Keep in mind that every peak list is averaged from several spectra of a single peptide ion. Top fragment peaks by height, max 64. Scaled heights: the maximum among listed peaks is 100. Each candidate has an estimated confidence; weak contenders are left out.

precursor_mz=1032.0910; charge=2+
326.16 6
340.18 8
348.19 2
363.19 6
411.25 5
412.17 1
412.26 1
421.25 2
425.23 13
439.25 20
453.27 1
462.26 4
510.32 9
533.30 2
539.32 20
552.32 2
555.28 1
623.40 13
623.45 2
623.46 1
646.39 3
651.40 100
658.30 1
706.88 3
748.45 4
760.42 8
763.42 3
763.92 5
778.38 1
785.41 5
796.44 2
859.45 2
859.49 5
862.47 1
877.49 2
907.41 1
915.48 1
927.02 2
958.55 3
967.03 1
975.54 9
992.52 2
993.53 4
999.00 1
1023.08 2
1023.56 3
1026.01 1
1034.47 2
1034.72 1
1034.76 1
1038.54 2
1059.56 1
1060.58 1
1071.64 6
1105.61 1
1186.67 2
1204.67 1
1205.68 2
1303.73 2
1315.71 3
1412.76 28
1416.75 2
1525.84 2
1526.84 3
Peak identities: 363.19 y3; 462.26 y4; 533.30 y5; 646.39 y6; 760.42 y7; 859.49 y8; 958.55 y9; 1071.64 y10; 1186.67 y11; 1315.71 y12; 1412.76 y13; 706.88 y13(2+); 1525.84 y14; 763.42 y14(2+); 862.47 y16(2+); 927.02 y17(2+); 975.54 y18(2+); 340.18 b3; 439.25 b4; 651.40 b6; 748.45 b7; 877.49 b8; 992.52 b9; 1105.61 b10; 1204.67 b11; 1303.73 b12; 967.03 y18-NH3(2+); 421.25 b4-H2O; 411.25 a4; 623.40 a6; 1023.08 prec-H2O(2+); 1023.56 prec-NH3(2+); 326.16 PEV internal; 425.23 PEVV internal; 412.26 a4+i; 763.92 y14(2+)+i
Peptide candidates:
#1 IPEVVIPEDLVVNIAVSTR (confidence 99%)
Theoretical neutral mass: 2062.1674 Da
Backbone bonds with an ion: 16 of 18

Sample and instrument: Sampled organism(s): Zea mays. Note that fragmentation was by CID.